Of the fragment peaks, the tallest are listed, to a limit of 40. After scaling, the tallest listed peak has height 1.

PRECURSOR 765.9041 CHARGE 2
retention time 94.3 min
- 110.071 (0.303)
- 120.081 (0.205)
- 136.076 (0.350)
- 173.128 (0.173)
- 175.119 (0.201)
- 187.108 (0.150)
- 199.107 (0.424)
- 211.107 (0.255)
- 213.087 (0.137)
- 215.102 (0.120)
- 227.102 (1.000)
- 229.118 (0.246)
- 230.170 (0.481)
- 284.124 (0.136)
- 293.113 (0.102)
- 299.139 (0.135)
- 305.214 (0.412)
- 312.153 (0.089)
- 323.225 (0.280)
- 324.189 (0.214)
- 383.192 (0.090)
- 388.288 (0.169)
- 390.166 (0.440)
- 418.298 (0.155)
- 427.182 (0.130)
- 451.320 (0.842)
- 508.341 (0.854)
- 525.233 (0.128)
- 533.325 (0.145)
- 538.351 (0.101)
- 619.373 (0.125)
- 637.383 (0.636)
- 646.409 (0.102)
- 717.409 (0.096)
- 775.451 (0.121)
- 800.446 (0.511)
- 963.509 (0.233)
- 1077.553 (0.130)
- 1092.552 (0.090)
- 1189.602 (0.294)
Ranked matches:
  [Acetyl]-VSIPEYYEGK[TMTpro]	0.99
Modified residues: acetylation on the N-terminus and a TMTpro tag on K10
Elemental formula: C65[13C]7H108N12[15N]2O22
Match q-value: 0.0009
Protein match: Fatty acyl-CoA reductase 1 (Far1, Q922J9)
Location: 2-11
Organism: Mus musculus
Precursor neutral mass: 1529.794 Da
Ions assigned:
mz,ion
227.10,internal PE
508.34,y2
451.32,y1
637.38,y3
800.45,y4
390.17,internal PEY
199.11,internal PE-28
305.21,cleaved tag
136.08,Y immonium
1189.60,y7
211.11,b2-18
229.12,b2
963.51,y5
324.19,b3-18
619.37,y3-18
293.11,internal EY
1092.55,y6

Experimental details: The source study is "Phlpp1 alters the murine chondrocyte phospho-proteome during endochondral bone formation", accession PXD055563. The origin of the sample is Mus musculus. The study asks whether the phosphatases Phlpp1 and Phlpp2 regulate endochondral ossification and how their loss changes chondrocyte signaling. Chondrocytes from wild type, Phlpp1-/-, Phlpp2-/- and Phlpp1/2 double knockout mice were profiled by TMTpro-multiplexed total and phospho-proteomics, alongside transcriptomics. The sample: material: chondrocytes; extract: total protein (unenriched); fraction: 06. Peptides were produced with trypsin as the protease. The peptides were measured on Orbitrap Fusion Lumos.